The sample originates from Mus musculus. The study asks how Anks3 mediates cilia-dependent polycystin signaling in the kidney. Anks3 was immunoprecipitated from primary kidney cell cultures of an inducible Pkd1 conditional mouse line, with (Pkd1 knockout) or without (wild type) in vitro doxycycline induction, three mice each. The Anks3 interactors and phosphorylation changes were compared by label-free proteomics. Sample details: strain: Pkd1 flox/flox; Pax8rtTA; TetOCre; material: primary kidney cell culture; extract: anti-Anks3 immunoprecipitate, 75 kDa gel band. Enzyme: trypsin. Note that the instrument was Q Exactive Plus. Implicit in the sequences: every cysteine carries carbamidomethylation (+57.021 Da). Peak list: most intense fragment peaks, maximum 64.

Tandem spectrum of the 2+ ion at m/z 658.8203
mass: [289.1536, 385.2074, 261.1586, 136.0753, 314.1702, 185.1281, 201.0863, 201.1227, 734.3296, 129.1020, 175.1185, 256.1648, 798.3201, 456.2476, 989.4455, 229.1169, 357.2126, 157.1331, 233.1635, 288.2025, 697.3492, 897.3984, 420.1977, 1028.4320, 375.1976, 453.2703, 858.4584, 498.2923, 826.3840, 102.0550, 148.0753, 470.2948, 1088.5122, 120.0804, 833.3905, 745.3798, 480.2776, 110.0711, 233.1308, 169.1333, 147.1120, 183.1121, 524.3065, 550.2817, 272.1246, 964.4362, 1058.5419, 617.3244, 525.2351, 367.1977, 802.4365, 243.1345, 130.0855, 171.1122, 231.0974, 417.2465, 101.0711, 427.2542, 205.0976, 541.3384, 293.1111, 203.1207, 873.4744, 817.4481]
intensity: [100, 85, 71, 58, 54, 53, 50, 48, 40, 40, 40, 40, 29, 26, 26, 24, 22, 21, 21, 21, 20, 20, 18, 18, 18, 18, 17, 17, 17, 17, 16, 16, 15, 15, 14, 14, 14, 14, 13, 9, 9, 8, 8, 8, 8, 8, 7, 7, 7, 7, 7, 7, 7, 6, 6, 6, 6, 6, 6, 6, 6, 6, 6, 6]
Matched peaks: 147.1120 (y1 +K), 261.1586 (y2 +N), 550.2817 (y5 +STT), 697.3492 (y6 +F), 826.3840 (y7 +E), 989.4455 (y8 +Y), 1088.5122 (y9 +V), 229.1169 (b2 +EV), 129.1020 (y1-H2O), 130.0855 (y1-NH3), 102.0550 (a1), 201.1227 (a2), 120.0804 (immonium F), 136.0753 (immonium Y)
Assignment: EVVYEFSTTNK - 99%
Modifications: none | Molecular formula: C59H89N13O21 | Calculated mass: 1315.6296 Da | Mass error: -2.7 ppm | Bond coverage: 7 of 10 | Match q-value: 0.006 | From protein: Little elongation complex subunit 1 (Ice1, E9Q286) | Protein's organism: Mus musculus | Observed mass: 1315.626 Da | Order not shown by the fragments: E1-V2, S7-T9
Probable co-eluting peptide: EEAEIQAELER (2+, m/z 658.82): 175.1185 (y1), 417.2465 (y3), 617.3244 (y5), 745.3798 (y6), 858.4584 (y7), 1058.5419 (y9)